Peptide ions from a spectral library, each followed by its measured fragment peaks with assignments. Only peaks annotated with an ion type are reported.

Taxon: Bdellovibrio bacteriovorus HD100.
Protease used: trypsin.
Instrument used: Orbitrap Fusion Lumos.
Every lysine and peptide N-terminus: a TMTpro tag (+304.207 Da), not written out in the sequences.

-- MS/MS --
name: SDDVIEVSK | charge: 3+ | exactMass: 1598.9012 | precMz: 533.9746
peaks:
mz=305.214 int=35 <tag ion>
mz=392.245 int=6 <b1>
mz=451.320 int=89 <y1>
mz=538.351 int=60 <y2>
mz=622.300 int=72 <b3>
mz=637.419 int=21 <y3>
mz=693.374 int=8 <a4>
mz=721.368 int=100 <b4>
mz=766.463 int=15 <y4>
mz=806.461 int=5 <a5>
mz=834.454 int=17 <b5>
mz=963.494 int=19 <b6>
ID confidence: secure

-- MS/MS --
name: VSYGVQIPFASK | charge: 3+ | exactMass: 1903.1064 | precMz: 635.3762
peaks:
mz=217.133 int=23 <internal-PF-28>
mz=228.133 int=2 <internal-VQ>
mz=245.128 int=17 <internal-PF>
mz=285.154 int=2 <internal-GVQ>
mz=305.214 int=5 <tag ion>
mz=316.164 int=6 <internal-PFA>
mz=376.288 int=3 <a1>
mz=378.731 int=2 <y4^2>
mz=404.281 int=19 <b1>
mz=418.253 int=3 <y5-18^2>
mz=427.258 int=24 <y5^2>
mz=451.319 int=28 <y1>
mz=473.302 int=3 <b2-18>
mz=491.314 int=16 <b2>
mz=520.340 int=1 <y2-18>
mz=538.351 int=43 <y2>
mz=591.377 int=2 <y3-18>
mz=609.387 int=51 <y3>
mz=654.376 int=14 <b3>
mz=711.397 int=100 <b4>
mz=756.454 int=24 <y4>
mz=782.470 int=11 <a5>
mz=810.465 int=52 <b5>
mz=853.507 int=71 <y5>
mz=910.528 int=8 <a6>
mz=920.518 int=1 <b6-18>
mz=938.524 int=67 <b6>
mz=966.597 int=2 <y6>
mz=1023.611 int=2 <a7>
mz=1051.608 int=10 <b7>
ID confidence: secure